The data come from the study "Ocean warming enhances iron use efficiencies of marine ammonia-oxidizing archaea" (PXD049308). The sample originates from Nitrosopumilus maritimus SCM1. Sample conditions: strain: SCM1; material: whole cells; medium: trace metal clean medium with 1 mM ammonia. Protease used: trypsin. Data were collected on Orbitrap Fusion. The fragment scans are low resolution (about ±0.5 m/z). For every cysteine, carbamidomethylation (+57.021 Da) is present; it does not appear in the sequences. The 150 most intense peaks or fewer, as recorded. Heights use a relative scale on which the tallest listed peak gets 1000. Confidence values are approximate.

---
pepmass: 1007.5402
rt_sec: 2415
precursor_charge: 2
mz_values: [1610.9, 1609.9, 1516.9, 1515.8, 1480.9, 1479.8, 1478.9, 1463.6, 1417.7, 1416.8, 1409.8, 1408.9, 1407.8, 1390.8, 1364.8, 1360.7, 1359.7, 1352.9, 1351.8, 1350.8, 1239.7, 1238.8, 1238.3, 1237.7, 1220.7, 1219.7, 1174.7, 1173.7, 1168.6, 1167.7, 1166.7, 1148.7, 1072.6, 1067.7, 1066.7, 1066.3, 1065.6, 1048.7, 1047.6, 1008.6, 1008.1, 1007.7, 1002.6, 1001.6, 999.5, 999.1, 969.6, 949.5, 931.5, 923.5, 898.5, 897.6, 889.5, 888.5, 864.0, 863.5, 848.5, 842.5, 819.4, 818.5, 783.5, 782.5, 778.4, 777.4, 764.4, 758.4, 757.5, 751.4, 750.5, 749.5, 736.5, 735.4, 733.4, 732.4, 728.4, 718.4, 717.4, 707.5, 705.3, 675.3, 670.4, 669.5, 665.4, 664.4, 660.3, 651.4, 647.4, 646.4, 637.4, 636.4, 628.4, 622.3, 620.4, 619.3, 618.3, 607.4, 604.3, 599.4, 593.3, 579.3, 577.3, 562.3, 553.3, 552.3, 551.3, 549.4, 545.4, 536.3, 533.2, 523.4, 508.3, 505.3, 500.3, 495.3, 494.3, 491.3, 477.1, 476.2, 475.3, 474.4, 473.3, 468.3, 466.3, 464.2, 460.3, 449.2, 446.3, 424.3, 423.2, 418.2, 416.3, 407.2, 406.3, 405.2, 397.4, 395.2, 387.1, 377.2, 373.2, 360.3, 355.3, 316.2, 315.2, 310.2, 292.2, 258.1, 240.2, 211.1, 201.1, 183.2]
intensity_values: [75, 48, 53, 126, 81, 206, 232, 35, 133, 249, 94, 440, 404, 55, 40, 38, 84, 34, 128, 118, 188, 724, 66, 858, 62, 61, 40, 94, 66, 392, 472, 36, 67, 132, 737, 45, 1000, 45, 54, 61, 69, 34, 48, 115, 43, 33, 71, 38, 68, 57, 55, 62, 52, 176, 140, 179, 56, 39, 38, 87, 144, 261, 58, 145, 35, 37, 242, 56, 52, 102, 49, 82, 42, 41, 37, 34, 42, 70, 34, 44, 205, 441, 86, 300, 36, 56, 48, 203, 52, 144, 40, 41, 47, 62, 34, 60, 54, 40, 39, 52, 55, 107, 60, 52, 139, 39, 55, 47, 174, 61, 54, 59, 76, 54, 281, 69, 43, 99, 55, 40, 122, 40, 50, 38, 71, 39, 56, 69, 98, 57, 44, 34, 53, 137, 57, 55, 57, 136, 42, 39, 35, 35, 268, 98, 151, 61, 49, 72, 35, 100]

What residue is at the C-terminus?
Lysine, i.e. K.

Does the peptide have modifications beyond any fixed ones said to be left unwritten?
Negative.

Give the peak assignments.
1065.6 y11
1237.7 y13
1166.7 y12
669.5 y7
1408.9 y15 M+1
1407.8 y15
1167.7 y12 M+1
664.4 b7
315.2 y3
782.5 y8
1478.9 y16
1479.8 y16 M+1
670.4 y7 M+1
646.4 b7-H2O
533.2 y11^2
777.4 b8
783.5 y8 M+1
636.4 a7
405.2 b4
377.2 a4
473.3 y5
1350.8 y14
749.5 a8
183.2 b2-H2O
665.4 b7 M+1
931.5 b10-H2O
1220.7 y13-NH3
897.6 y9
1219.7 y13-H2O
607.4 b6
778.4 b8 M+1
848.5 b9
651.4 y7-H2O
1390.8 y15-NH3
508.3 a5
1047.6 y11-H2O
406.3 b4 M+1
579.3 a6
240.2 b3-H2O
1609.9 y17
647.4 b7-H2O M+1
536.3 b5
416.3 y4
474.4 y5 M+1
949.5 b10
1148.7 y12-H2O

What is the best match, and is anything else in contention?
ISGFMAGIATPADLPVGTPAK
P(correct): 99%
Alternatives: none found

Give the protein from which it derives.
DUF35 domain-containing protein (Nmar_1630, A9A648), residues 94 to 114.